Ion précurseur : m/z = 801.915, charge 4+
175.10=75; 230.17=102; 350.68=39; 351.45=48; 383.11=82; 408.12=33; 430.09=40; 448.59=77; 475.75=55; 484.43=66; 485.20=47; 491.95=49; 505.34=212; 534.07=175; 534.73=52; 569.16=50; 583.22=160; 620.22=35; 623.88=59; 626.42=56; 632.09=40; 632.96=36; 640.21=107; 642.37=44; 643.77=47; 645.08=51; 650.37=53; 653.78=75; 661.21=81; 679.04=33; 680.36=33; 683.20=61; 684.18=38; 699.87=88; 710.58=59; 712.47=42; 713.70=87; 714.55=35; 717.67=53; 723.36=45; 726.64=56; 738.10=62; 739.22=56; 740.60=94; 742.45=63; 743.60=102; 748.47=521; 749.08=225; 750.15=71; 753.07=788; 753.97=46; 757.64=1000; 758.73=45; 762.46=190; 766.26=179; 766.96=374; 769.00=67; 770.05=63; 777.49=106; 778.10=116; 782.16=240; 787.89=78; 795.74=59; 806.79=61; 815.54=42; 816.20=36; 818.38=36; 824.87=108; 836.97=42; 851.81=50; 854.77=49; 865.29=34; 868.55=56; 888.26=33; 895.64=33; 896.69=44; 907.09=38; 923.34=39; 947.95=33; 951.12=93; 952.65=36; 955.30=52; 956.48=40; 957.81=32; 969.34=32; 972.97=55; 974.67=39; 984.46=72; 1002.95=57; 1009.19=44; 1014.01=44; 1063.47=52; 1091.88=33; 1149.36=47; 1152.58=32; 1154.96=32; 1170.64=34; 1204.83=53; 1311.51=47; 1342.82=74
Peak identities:
175.10,y1
484.43,y4
505.34,b5²⁺
534.07,b6²⁺
583.22,b7²⁺
713.70,y17³⁺
757.64,y6
758.73,y6 M+1
766.96,y12²⁺
777.49,parent-H3PO4⁴⁺
787.89,b11-H3PO4²⁺
815.54,y13²⁺
896.69,b4
1014.01,b14-H3PO4²⁺
Hits:
1) [TMT6plex]-LK[TMT6plex]PVIGVNT[Phospho]DPERS[Phospho]EGHLC[Carbamidomethyl]LPVR (very strong)
Modifications: a TMT 6/10/11-plex tag on the N-terminus, a TMT 6/10/11-plex tag on K2, phosphorylation on T9, phosphorylation on S14 and carbamidomethylation on C19
Formula: C128[13C]8H230N36[15N]2O44P2S
Calculated monoisotopic mass: 3203.6333 Da
Intensity explained: 28%
Taxon: Homo sapiens
Measured neutral mass: 3203.631 Da
Residues whose order the peaks leave open: L1-V4, N8-D10, E12-H17, L18-C19, L20-V22

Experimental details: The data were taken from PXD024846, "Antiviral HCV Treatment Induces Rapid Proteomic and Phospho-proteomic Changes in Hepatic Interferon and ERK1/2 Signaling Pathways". Sample: Homo sapiens. Conditions of this sample: material: liver biopsy; clinical group: chronic hepatitis C virus infection; treatment: before and after direct-acting antiviral therapy mixed in TMT plex. Source instrument: Orbitrap Fusion. Fragment m/z values are accurate only to about 0.5.